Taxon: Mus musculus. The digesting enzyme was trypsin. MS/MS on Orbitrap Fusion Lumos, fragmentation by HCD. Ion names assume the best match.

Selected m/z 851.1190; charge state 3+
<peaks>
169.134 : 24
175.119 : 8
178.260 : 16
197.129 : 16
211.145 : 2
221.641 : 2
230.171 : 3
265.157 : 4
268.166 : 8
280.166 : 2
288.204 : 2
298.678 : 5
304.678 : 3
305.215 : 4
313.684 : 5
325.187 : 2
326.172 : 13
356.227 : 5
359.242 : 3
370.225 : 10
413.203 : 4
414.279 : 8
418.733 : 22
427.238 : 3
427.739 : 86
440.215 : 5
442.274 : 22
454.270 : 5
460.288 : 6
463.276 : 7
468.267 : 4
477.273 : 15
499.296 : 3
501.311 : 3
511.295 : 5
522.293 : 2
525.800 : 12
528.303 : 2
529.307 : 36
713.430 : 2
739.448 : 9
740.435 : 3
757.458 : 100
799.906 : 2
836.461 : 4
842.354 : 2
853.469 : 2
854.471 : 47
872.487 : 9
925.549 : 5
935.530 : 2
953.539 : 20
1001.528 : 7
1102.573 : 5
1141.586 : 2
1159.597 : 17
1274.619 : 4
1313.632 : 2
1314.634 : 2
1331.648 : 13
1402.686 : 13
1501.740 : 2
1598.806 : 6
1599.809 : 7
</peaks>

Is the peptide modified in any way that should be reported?
Yes, a TMTpro tag on the N-terminus.

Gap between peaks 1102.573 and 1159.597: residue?
The gap comes to 57.024. The residue that fits is glycine (G), residue mass 57.021.

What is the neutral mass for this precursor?
Mass (neutral) 2550.335 Da, computed as (m/z − 1.00728) × 3.

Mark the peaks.
y1 at 175.119, y2 at 288.204, y3 at 359.242, y4 at 460.288, y7 at 757.458, y8 at 872.487, y9 at 1001.528, y10 at 1102.573, y11 at 1159.597, y12 at 1274.619, y13 at 1331.648, y14 at 1402.686, y15 at 1501.740, y16 at 1598.806, y16++ at 799.906, b1 at 442.274, b1++ at 221.641, b2 at 529.307, b2++ at 265.157, b3++ at 313.684, b4 at 739.448, b4++ at 370.225, b5 at 854.471, b5++ at 427.739, b6 at 953.539, b6++ at 477.273, b7++ at 525.800, y7-NH3 at 740.435, y11-H2O at 1141.586, y13-H2O at 1313.632, b2-H2O at 511.295, b3-H2O++ at 304.678, b5-H2O at 836.461, b5-H2O++ at 418.733, b6-H2O at 935.530, b6-H2O++ at 468.267, a1 at 414.279, a2 at 501.311, a6 at 925.549, internal-VP-CO at 169.134, internal-VP at 197.129, internal-PL at 211.145, internal-PVA at 268.166, internal-PVAG at 325.187, internal-PLD at 326.172, internal-SPLD at 413.203, internal-PVAGD at 440.215, internal-PLDVP at 522.293, whole tag at 305.215, y13-H2O isotope at 1314.634, y16 isotope at 1599.809

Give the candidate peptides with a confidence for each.
[+304.2071]-HSPLDVPVAGDGTEDPSLTALR
Confidence: firm, 99%
Alternative assignments: none close

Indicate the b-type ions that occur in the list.
b1, b2, b3, b4, b5, b6 and b7.

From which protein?
Palmdelphin (Palmd, Q9JHU2), residues 519 to 540.